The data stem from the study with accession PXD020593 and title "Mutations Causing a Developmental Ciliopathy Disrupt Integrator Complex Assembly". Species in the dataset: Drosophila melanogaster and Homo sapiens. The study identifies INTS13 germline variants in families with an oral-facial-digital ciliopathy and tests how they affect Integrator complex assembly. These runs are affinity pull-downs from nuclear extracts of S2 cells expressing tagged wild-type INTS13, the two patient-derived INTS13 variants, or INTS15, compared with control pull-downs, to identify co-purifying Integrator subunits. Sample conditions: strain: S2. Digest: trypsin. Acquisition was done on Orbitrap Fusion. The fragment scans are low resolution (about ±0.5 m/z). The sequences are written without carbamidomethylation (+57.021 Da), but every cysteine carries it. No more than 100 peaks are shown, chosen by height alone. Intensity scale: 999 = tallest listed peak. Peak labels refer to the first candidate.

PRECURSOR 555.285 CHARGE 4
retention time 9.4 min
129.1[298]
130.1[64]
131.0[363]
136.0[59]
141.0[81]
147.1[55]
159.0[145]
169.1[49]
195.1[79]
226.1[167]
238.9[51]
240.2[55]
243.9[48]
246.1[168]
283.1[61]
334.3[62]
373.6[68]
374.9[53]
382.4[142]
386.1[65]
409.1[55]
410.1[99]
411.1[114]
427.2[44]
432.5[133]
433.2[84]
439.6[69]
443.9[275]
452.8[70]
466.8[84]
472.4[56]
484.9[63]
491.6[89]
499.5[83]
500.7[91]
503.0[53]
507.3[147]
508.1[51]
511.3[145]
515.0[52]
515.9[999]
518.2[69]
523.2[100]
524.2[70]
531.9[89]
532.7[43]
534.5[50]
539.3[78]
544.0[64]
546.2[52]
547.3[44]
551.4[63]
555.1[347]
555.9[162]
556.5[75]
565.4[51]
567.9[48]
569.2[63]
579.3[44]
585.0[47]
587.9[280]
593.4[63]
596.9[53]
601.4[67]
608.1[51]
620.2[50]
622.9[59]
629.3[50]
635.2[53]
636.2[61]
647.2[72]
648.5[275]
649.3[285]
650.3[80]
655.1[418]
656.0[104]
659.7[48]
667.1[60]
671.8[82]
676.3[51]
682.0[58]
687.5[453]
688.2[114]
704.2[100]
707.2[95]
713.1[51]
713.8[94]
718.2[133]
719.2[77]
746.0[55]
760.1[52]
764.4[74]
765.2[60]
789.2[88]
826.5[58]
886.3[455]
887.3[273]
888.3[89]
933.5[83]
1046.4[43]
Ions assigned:
- 246.1: y2
- 546.2: y5
- 718.2: y7
- 789.2: y8
- 886.3: y9
- 443.9: y9²⁺
- 713.8: y14²⁺
- 933.5: y18²⁺
- 655.1: y19³⁺
- 687.5: y20³⁺
- 159.0: b2
- 141.0: b2-H2O
- 131.0: a2
- 719.2: y7 M+1
- 887.3: y9 M+1
Sequences that fit:
1. SAPPSQPKEPANKPAATNGEAR 0.99
Explained intensity: 28% | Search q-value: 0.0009 | Observed mass: 2217.111 Da | Residues the ladder does not order: S1-A2, S5-K8, E9-K13, A16-T17, N18-E20, A21-R22